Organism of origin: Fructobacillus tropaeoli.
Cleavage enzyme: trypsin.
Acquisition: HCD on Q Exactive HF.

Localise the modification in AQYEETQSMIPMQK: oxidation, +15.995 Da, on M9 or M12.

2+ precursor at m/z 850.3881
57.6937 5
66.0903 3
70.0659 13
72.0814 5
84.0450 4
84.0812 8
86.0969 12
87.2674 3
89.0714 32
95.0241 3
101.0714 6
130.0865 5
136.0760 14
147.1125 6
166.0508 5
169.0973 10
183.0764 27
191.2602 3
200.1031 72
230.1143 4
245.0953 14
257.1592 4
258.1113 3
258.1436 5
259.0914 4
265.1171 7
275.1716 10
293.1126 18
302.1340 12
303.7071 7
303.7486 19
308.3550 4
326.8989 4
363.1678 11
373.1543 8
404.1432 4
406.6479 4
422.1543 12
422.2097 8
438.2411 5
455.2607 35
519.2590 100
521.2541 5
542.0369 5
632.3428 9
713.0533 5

Site: M12. Peptide: AQYEETQSMIPM[+15.9949]QK. Localization to M12 is in line with y3 at 422.2097, y4 at 519.2590 and y5 at 632.3428; localization to M9 is not.

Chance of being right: 99%
Fragment assignments: 519.26 y4, 200.10 b2, 455.26 y4-CH4SO, 183.08 b2-NH3, 293.11 internal YE, 245.10 internal PM[+15.9949], 136.08 Y immonium, 70.07 P immonium, 86.10 L/I immonium, 422.15 internal YEE, 363.17 b3, 275.17 y2, 632.34 y5, 373.15 internal PM[+15.9949]Q, 422.21 y3, 84.08 K-NH3 immonium, 265.12 internal YE-CO, 101.07 Q immonium, 147.11 y1, 258.14 y2-NH3, 130.09 y1-NH3, 84.05 E-H2O immonium, 404.14 internal YEE-H2O, 257.16 y2-H2O, 259.09 internal EE, 230.11 internal TQ